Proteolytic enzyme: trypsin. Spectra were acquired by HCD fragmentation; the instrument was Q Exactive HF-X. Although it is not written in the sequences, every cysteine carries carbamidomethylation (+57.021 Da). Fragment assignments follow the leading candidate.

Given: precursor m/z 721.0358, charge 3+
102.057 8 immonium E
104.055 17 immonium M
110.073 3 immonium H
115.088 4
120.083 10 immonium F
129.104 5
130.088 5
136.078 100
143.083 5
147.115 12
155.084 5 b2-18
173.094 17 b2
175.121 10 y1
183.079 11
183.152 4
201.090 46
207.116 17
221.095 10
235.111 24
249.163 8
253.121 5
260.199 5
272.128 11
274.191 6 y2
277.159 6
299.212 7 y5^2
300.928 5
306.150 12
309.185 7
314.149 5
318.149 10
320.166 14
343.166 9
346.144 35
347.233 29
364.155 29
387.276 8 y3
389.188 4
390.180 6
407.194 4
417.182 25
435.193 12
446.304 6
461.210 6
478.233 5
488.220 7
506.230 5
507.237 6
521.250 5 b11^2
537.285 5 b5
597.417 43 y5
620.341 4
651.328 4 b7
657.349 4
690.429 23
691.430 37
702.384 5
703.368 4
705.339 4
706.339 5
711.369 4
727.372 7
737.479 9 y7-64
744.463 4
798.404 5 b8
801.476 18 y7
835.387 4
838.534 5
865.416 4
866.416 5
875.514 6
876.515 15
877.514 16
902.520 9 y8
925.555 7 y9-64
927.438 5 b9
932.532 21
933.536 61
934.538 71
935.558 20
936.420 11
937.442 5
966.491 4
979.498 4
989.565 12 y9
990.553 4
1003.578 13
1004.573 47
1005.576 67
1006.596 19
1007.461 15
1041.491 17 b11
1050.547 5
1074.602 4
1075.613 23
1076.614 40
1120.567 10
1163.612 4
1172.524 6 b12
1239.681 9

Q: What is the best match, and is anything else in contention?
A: ATNHLGGFEGGMSTGM[Oxidation]PIIVR [99%]

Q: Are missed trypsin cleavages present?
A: No missed sites.